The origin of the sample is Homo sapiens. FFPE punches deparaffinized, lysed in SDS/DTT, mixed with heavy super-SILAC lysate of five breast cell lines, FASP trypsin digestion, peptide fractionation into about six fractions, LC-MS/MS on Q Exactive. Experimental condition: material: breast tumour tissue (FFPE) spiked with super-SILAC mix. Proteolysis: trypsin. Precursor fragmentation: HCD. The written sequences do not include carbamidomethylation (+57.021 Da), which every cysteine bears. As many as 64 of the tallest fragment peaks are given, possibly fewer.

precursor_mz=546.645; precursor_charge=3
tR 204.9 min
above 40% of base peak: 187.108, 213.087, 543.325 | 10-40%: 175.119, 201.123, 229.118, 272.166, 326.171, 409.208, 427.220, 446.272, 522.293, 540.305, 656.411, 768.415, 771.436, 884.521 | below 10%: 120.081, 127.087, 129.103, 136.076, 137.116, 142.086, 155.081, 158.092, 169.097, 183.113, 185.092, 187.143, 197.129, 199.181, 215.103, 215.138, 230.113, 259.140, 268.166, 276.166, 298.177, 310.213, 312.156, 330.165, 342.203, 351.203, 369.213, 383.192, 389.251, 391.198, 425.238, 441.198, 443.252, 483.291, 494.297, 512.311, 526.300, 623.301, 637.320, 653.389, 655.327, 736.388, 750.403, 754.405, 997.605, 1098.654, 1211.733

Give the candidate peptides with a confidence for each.
1) DVPDLTLIDLPGITR (firm)

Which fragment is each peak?
| m/z | ion |
|---|---|
| 127.087 | internal PG-CO |
| 155.081 | internal PG |
| 158.092 | y1-NH3 |
| 175.119 | y1 |
| 185.092 | internal PD-CO |
| 187.108 | a2 |
| 187.143 | internal LT-CO |
| 197.129 | internal VP |
| 201.123 | internal DL-CO |
| 213.087 | internal PD |
| 215.103 | b2 |
| 215.138 | internal LT |
| 229.118 | internal DL |
| 259.140 | y2-NH3 |
| 268.166 | internal LPG |
| 272.166 | y5(2+) |
| 276.166 | y2 |
| 312.156 | b3 |
| 326.171 | internal PDL |
| 330.165 | internal DLT |
| 342.203 | internal LID |
| 369.213 | internal PGIT |
| 383.192 | internal DLPG |
| 389.251 | y3 |
| 425.238 | internal VPDL |
| 427.220 | internal PDLT |
| 443.252 | internal DLTL |
| 446.272 | y4 |
| 526.300 | y5-NH3 |
| 540.305 | internal PDLTL |
| 543.325 | y5 |
| 623.301 | b6-H2O |
| 653.389 | internal PDLTLI |
| 656.411 | y6 |
| 736.388 | b7-H2O |
| 754.405 | b7 |
| 771.436 | y7 |
| 884.521 | y8 |
| 997.605 | y9 |
| 1098.654 | y10 |
| 1211.733 | y11 |

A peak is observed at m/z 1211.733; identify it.
Ion y11 is the peak at m/z 1211.733: the last 11 residues (LTLIDLPGITR), charge 1+.

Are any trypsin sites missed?
The peptide contains none.

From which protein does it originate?
Interferon-induced GTP-binding protein Mx1 (MX1, P20591), residues 170 to 184.